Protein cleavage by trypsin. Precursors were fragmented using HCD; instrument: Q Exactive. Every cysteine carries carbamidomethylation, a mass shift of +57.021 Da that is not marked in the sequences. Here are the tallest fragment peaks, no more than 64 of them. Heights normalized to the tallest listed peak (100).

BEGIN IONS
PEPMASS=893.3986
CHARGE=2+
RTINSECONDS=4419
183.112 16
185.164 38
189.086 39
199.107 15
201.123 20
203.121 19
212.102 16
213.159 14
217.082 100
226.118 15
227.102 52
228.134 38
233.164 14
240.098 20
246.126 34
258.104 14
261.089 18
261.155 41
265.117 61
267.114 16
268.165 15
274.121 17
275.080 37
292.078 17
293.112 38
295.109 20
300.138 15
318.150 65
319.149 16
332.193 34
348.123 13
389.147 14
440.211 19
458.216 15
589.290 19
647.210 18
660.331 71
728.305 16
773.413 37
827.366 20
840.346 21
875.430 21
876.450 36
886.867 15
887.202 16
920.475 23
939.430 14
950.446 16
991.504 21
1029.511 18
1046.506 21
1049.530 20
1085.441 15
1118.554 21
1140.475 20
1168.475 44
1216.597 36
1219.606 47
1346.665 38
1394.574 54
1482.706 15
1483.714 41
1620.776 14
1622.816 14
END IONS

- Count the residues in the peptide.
  It contains 16 residues.

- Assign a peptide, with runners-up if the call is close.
  YECNPMAFLAEQAGGK
Reliability: 99%

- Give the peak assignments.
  {"261.155": "y3", "332.193": "y4", "589.290": "y6", "660.331": "y7", "773.413": "y8", "920.475": "y9", "991.504": "y10", "1219.606": "y12", "293.112": "b2", "647.210": "b5-17", "265.117": "a2", "300.138": "internal PMA"}

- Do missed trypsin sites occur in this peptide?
  No missed cleavages.

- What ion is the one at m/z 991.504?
  The peak at m/z 991.504 is the ion y10, which here means the last 10 residues (AFLAEQAGGK), charge 1+.